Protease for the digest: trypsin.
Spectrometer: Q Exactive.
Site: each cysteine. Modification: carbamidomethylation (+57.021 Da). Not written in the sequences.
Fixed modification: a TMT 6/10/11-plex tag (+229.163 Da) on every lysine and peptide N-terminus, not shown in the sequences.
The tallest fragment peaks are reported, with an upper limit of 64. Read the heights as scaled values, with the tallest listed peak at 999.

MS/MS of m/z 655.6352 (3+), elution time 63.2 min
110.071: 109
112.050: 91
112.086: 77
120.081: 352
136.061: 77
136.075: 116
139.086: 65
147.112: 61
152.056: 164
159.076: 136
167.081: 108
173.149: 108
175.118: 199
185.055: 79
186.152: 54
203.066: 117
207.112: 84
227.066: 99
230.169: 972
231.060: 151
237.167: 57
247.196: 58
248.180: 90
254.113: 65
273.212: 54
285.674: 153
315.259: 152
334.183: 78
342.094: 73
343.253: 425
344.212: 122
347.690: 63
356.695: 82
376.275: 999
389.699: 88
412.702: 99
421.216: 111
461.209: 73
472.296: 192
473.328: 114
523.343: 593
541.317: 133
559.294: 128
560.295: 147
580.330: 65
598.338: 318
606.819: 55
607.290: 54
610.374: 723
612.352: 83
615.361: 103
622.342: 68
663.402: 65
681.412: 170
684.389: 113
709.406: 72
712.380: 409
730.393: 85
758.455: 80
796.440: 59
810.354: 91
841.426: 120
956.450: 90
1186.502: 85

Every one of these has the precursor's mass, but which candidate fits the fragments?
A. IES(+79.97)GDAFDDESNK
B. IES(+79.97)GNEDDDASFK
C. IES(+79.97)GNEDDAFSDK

B, i.e. IES(+79.97)GNEDDDASFK. b and y ions matched in the spectrum: 3 for A, 8 for B and 5 for C.

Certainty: 0.99
Interpreted peaks:
| m/z | ion |
|---|---|
| 376.275 | y1 |
| 230.169 | whole tag |
| 610.374 | y3 |
| 523.343 | y2 |
| 343.253 | b1 |
| 712.380 | b5-H3PO4 |
| 120.081 | imm. F |
| 598.338 | b4-H3PO4 |
| 472.296 | b2 |
| 681.412 | y4 |
| 315.259 | a1 |
| 231.060 | int. DD |
| 159.076 | int. AS |
| 541.317 | b3-H3PO4 |
| 841.426 | b6-H3PO4 |
| 203.066 | int. DD-CO |
| 810.354 | b5 |
| 956.450 | b7-H3PO4 |
| 1186.502 | b9-H3PO4 |
| 663.402 | y4-H2O |
| 796.440 | y5 |